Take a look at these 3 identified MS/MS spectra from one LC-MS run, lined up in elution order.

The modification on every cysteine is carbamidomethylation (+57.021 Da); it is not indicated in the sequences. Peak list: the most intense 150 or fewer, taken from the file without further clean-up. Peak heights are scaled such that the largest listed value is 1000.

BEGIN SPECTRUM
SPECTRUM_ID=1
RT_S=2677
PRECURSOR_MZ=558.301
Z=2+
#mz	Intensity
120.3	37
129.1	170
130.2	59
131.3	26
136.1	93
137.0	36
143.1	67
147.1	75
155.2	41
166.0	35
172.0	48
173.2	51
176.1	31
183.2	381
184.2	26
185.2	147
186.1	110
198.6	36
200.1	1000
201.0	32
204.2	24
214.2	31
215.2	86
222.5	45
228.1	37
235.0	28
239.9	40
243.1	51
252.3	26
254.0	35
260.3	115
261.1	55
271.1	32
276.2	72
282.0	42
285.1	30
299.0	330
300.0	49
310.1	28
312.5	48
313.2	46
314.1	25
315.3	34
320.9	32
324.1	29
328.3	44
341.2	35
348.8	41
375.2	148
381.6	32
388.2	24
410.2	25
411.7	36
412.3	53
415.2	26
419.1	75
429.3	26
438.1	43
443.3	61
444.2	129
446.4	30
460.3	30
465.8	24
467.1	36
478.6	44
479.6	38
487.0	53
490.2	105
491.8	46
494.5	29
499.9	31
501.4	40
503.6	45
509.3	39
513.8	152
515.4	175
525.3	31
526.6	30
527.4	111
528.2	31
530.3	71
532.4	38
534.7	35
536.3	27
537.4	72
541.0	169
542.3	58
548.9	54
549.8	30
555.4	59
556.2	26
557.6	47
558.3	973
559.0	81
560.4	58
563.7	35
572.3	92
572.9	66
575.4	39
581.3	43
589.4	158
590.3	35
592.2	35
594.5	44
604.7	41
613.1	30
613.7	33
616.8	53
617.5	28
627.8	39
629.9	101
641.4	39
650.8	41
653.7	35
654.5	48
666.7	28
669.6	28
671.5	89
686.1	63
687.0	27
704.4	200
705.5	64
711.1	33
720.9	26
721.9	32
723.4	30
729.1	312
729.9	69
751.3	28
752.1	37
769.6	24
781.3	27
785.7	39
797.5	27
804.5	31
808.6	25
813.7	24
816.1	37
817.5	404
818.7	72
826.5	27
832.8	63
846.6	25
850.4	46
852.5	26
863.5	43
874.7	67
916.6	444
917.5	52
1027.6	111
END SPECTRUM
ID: AQVLDVDVEK
Match probability: 0.99
Annotation: 129.1 = y1-H2O+, 147.1 = y1+, 183.2 = b2-NH3+, 200.1 = b2+, 276.2 = y2+, 299.0 = b3+, 375.2 = y3+, 412.3 = b4+, 490.2 = y4+, 527.4 = b5+, 528.2 = b5+ isotope, 572.3 = y5-NH3+, 589.4 = y5+, 590.3 = y5+ isotope, 704.4 = y6+, 705.5 = y6+ isotope, 723.4 = b7-H2O+, 817.5 = y7+, 818.7 = y7+ isotope, 916.6 = y8+, 917.5 = y8+ isotope, 1027.6 = y9-NH3+

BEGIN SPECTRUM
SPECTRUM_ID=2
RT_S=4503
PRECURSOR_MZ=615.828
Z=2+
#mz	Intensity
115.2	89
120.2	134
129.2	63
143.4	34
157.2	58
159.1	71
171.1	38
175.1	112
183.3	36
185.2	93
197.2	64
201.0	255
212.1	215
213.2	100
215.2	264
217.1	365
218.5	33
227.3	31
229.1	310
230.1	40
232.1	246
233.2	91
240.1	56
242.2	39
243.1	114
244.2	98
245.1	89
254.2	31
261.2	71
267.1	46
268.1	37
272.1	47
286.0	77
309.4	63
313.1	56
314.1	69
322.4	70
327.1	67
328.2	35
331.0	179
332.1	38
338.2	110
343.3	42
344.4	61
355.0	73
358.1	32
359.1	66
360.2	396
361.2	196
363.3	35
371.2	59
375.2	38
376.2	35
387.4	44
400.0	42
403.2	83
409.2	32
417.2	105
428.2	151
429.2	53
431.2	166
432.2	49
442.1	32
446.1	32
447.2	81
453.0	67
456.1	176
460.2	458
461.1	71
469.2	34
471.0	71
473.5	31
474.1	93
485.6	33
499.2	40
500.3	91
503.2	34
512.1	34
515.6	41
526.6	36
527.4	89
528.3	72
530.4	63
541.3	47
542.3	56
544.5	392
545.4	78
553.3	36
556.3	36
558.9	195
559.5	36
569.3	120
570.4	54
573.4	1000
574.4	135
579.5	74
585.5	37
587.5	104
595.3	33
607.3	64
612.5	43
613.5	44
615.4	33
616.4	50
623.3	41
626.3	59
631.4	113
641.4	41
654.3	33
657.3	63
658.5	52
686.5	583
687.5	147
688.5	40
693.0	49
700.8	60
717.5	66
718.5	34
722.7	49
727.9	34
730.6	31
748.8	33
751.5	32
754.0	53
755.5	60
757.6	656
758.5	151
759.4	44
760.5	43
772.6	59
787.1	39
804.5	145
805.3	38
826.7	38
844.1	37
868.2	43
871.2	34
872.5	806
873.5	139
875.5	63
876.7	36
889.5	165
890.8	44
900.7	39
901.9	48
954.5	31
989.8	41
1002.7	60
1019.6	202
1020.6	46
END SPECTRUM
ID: GGPFDAILVEGR
Match probability: 0.99
Annotation: 115.2 = b2+, 120.2 = imm(F), 157.2 = y1-H2O+, 175.1 = y1+, 212.1 = b3+, 215.2 = y2-NH3+, 232.1 = y2+, 361.2 = y3+, 460.2 = y4+, 461.1 = y4+ isotope, 474.1 = b5+, 558.9 = y10++, 573.4 = y5+, 574.4 = y5+ isotope, 587.5 = y11++, 686.5 = y6+, 687.5 = y6+ isotope, 757.6 = y7+, 758.5 = y7+ isotope, 872.5 = y8+, 873.5 = y8+ isotope, 1019.6 = y9+, 1020.6 = y9+ isotope

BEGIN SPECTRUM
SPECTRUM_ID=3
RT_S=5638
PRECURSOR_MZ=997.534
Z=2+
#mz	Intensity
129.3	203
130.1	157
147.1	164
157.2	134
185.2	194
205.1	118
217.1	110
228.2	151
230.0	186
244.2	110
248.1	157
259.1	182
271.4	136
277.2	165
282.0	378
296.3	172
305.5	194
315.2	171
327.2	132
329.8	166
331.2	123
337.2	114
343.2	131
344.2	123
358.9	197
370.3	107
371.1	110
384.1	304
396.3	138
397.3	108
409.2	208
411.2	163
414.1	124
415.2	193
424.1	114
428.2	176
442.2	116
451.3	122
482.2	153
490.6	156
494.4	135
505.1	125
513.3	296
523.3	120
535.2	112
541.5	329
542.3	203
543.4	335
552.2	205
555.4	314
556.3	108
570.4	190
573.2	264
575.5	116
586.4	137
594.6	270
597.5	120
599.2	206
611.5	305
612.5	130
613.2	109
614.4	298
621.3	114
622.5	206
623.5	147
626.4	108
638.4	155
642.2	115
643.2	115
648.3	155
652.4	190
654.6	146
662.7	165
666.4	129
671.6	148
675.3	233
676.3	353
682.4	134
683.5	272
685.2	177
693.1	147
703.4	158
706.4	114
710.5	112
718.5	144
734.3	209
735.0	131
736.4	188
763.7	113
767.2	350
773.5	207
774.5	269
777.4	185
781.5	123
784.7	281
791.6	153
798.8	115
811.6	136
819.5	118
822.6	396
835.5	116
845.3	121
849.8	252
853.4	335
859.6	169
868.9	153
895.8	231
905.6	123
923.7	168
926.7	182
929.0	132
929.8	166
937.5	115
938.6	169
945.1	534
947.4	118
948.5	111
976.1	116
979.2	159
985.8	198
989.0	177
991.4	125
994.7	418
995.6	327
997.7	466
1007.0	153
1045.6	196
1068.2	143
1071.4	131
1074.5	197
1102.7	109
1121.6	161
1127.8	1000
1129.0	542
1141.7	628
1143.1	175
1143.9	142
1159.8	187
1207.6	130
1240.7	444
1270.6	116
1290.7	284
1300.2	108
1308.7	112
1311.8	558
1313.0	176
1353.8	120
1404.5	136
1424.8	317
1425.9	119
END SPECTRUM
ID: AAPTTQIAVFGDSLAGYLAK
Match probability: 0.99
Annotation: 147.1 = y1+, 494.4 = y4+, 570.4 = b6+, 622.5 = y6+, 666.4 = b7-NH3+, 683.5 = b7+, 718.5 = y7-NH3+, 736.4 = b8-H2O+, 822.6 = y8+, 835.5 = b9-H2O+, 926.7 = y18++, 937.5 = y9+, 994.7 = y10+, 995.6 = y10+ isotope, 1141.7 = y11+, 1240.7 = y12+, 1311.8 = y13+, 1424.8 = y14+, 1425.9 = y14+ isotope

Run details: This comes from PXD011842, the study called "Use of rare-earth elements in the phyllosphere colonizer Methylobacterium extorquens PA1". The sample under study is from Methylorubrum extorquens PA1. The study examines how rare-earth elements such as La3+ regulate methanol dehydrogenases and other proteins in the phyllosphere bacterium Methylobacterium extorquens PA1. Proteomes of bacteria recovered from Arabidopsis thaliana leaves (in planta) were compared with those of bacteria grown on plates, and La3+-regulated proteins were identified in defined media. Experimental condition: strain: PA1; material: bacterial cells. Protease: trypsin. Precursors were fragmented using HCD; instrument: Orbitrap Fusion. Fragments were measured at unit resolution, so match them within 0.5 m/z.